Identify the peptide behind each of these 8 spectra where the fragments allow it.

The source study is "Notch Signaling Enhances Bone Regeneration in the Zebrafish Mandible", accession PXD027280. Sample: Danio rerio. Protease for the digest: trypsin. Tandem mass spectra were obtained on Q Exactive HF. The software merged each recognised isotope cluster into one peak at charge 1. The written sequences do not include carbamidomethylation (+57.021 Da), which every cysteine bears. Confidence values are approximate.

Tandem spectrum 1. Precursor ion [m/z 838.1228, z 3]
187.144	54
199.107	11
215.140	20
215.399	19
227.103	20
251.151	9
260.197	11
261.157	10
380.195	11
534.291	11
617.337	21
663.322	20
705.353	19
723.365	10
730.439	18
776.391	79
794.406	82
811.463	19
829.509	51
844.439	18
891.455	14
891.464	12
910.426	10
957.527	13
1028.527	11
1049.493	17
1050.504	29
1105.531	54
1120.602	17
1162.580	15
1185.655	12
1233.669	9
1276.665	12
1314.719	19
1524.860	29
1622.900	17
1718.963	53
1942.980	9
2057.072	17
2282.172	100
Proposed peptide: IHELETAPPPIEENIVIEEVLK
Confidence: 99%
Mods: none; Protein's organism: Danio rerio
Annotated peaks: 251.151: b2 | 260.197: y2 | 380.195: b3 | 534.291: int PPPIE | 705.353: b6-H2O | 723.365: b6 | 730.439: y6 | 776.391: b7-H2O | 794.406: b7 | 811.463: y14++ | 829.509: y7 | 891.455: b8 | 1314.719: y11 | 1524.860: y13 | 1718.963: y15

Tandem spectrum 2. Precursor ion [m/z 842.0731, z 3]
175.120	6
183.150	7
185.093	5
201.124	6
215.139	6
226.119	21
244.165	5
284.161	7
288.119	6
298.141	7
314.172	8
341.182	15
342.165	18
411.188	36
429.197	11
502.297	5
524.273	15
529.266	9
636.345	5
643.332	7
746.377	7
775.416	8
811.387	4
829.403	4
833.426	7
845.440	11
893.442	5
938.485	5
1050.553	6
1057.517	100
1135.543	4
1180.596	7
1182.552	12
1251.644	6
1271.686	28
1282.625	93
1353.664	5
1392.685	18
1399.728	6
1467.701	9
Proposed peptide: (ac)-ADLSLTDALNDAPQPDVEDVVER
Confidence: 99%
Mods: acetylation on the N-terminus; Protein's organism: Danio rerio
Annotated peaks: 175.120: y1 | 201.124: int LS | 215.139: int LT | 226.119: int PQ | 288.119: int TDA | 314.172: a3 | 342.165: b3 | 411.188: b4-H2O | 429.197: b4 | 502.297: y4 | 524.273: b5-H2O | 529.266: y9++ | 643.332: b6 | 746.377: y6 | 811.387: b8-H2O | 829.403: b8 | 845.440: y7 | 1057.517: y9 | 1282.625: y11 | 1353.664: y12 | 1467.701: b14

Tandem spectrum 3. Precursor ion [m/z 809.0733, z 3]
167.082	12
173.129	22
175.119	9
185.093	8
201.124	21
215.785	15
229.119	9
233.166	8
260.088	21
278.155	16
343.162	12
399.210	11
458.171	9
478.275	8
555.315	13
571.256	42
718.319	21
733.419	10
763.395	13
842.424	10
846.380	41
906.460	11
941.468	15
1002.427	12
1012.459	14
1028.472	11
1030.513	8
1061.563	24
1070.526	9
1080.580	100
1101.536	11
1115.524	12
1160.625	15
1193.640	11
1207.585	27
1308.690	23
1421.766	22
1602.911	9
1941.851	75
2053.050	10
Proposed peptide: GDSLSSWDGVLDLPEQTLIHSR
Confidence: 90%
Mods: none; Protein's organism: Danio rerio
Annotated peaks: 175.119: y1 | 260.088: b3 | 399.210: y3 | 1080.580: y9 | 1308.690: y11 | 1421.766: y12 | 2053.050: y18

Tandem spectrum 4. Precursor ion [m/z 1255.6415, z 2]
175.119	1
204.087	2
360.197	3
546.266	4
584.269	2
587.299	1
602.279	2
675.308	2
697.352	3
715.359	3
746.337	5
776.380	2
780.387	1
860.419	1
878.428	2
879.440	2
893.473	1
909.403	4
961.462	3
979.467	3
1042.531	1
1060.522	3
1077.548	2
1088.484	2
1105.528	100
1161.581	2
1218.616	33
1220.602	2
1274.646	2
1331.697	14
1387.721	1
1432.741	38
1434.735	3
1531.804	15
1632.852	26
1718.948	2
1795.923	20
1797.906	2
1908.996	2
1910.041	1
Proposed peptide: GLQSDTLYTVTLIPVYAEGEGQR
Confidence: 99%
Mods: none; Protein's organism: Danio rerio
Annotated peaks: 175.119: y1 | 360.197: y3 | 546.266: y5 | 584.269: b6-H2O | 602.279: b6 | 675.308: y6 | 697.352: b7-H2O | 715.359: b7 | 746.337: y7 | 860.419: b8-H2O | 878.428: b8 | 879.440: b8 M+1 | 909.403: y8 | 961.462: b9-H2O | 979.467: b9 | 1060.522: b10-H2O | 1088.484: y10-NH3 | 1105.528: y10 | 1161.581: b11-H2O | 1218.616: y11 | 1274.646: b12-H2O | 1331.697: y12 | 1387.721: b13-H2O | 1432.741: y13 | 1531.804: y14 | 1632.852: y15 | 1795.923: y16 | 1908.996: y17

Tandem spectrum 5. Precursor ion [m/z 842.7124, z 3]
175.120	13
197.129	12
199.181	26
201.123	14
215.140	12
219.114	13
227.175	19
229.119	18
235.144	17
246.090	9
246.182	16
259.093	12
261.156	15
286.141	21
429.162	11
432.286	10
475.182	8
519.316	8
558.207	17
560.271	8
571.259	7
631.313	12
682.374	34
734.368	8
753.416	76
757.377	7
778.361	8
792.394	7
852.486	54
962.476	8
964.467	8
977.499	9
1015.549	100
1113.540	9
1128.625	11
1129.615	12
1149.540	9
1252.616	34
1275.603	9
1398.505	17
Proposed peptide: EEFSSTCPSDEEIYVAYSSVVK
Confidence: 90%
Mods: only the fixed ones; Protein's organism: Danio rerio
Annotated peaks: 246.182: y2 | 259.093: b2 | 429.162: int PSDE | 432.286: y4 | 475.182: b4-H2O | 519.316: y5 | 558.207: int PSDEE | 682.374: y6 | 753.416: y7 | 852.486: y8 | 1015.549: y9 | 1128.625: y10 | 1398.505: b12

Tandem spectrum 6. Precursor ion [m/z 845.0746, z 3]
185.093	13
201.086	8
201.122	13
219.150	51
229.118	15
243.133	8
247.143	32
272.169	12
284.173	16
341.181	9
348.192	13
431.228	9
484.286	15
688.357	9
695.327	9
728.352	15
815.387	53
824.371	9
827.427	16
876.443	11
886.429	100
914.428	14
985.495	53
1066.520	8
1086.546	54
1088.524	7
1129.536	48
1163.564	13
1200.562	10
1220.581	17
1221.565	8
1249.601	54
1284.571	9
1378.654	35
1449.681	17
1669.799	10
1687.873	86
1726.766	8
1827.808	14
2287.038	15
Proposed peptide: VFTTGTVTGGYAEYTVASEDTVHK
Confidence: 99%
Mods: none; Protein's organism: Danio rerio
Annotated peaks: 201.086: int AE | 201.122: int TV | 219.150: a2 | 247.143: b2 | 284.173: y2 | 348.192: b3 | 431.228: b4-H2O | 484.286: y4 | 688.357: b7-H2O | 728.352: y6 | 815.387: y7 | 886.429: y8 | 914.428: y17++ | 985.495: y9 | 1066.520: b11-H2O | 1086.546: y10 | 1249.601: y11 | 1378.654: y12 | 1449.681: y13 | 1669.799: y15 | 1726.766: y16 | 1827.808: y17 | 2287.038: y22

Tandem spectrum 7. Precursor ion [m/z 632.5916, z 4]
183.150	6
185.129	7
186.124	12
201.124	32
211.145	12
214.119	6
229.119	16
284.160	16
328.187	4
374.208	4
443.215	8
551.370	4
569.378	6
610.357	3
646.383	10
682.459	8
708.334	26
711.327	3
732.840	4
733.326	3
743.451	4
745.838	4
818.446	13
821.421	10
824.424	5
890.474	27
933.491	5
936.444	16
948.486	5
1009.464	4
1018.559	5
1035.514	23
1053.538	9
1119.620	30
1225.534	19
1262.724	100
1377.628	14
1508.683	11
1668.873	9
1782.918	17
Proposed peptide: RLLVSLAQGNRDESENVDISIAK
Confidence: 60%
Annotated peaks: 201.124: y2-NH3 | 551.370: b5-H2O | 569.378: b5 | 646.383: y6 | 682.459: b6 | 1668.873: b15 | 1782.918: b16

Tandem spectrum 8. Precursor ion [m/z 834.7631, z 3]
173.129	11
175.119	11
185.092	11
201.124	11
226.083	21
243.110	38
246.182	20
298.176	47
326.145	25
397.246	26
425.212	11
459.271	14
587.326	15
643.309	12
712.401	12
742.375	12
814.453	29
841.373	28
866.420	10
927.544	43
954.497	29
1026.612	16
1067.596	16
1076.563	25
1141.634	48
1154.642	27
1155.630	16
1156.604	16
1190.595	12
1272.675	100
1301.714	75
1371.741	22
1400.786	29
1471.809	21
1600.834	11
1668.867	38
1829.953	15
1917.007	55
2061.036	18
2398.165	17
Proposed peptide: NQTVTETQEAVFSLELTHLDVK
Confidence: 90%
Mods: none; Protein's organism: Danio rerio
Annotated peaks: 226.083: b2-NH3 | 243.110: b2 | 246.182: y2 | 326.145: b3-H2O | 425.212: b4-H2O | 712.401: y6 | 1067.596: y9 | 1154.642: y10 | 1301.714: y11 | 1400.786: y12 | 1471.809: y13 | 1600.834: y14 | 1829.953: y16